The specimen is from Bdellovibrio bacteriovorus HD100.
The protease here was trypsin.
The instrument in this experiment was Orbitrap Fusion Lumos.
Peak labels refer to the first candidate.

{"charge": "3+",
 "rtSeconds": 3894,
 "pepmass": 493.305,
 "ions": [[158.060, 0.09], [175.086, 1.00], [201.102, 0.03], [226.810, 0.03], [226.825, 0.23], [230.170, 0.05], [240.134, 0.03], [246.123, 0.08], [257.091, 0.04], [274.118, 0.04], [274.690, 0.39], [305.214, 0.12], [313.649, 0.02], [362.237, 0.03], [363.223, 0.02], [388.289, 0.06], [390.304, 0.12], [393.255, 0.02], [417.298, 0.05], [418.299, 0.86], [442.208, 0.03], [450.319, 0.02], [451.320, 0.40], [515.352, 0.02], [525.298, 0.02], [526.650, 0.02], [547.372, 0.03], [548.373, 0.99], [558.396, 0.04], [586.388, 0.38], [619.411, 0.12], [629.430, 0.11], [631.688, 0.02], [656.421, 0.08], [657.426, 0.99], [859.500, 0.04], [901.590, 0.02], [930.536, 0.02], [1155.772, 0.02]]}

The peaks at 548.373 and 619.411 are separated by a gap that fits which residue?
Taking the difference yields 71.038, in agreement with alanine (A), residue mass 71.037.

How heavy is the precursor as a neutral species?
The neutral mass is 1476.893 Da, from (m/z − 1.00728) × 3.

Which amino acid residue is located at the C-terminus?
Lysine, i.e. K.

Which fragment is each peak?
451.320	y1 +K(+304.21)
548.373	y2 +P
274.690	y2^2+
619.411	y3 +A
418.299	b1 +(+304.21)-I
515.352	b2 +P
586.388	b3 +A
859.500	b5 +SW
930.536	b6 +A
390.304	a1
558.396	a3
246.123	int(SW-28)
274.118	int(SW)
442.208	int(PASW)
305.214	tag ion

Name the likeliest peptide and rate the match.
(+304.21)-IPASWAPK(+304.21) (0.99)

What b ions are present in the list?
b1, b2, b3, b5 and b6.